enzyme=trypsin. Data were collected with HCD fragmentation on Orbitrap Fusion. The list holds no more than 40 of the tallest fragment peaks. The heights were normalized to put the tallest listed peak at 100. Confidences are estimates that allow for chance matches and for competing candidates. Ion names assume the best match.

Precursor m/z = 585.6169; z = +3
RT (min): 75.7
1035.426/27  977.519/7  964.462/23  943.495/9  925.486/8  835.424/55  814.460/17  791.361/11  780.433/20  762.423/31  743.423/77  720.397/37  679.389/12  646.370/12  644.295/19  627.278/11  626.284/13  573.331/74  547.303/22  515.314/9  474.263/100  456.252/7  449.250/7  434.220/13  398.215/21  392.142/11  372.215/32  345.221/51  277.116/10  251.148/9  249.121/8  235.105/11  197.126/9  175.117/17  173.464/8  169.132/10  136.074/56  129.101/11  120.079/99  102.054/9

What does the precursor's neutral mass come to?
Neutral mass: 1753.829 Da; formula: (m/z − 1.00728) × 3.

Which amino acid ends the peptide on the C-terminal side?
Arginine, symbol R.

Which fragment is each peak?
102.054 is imm. E, 120.079 is imm. F, 175.117 is y1, 235.105 is b4-NH3^2, 249.121 is internal-TF, 277.116 is internal-FE, 345.221 is y3, 392.142 is internal-FED, 456.252 is y4-H2O, 474.263 is y4, 573.331 is y5, 626.284 is b6-H2O, 644.295 is b6, 720.397 is y6, 791.361 is b7, 835.424 is y7, 964.462 is y8, 1035.426 is b9

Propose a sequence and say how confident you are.
NKDQGTFEDFVEGLR
Estimated confidence: almost certain
Likely interfering peptide: IHFPLATYAPVISAEK, charge 3, m/z 586.33; its peaks: 251.148 is b2, 398.215 is b3, 434.220 is y4, 547.303 is y5, 646.370 is y6, 679.389 is b6, 743.423 is y7, 780.433 is b7, 814.460 is y8, 943.495 is b8, 977.519 is y9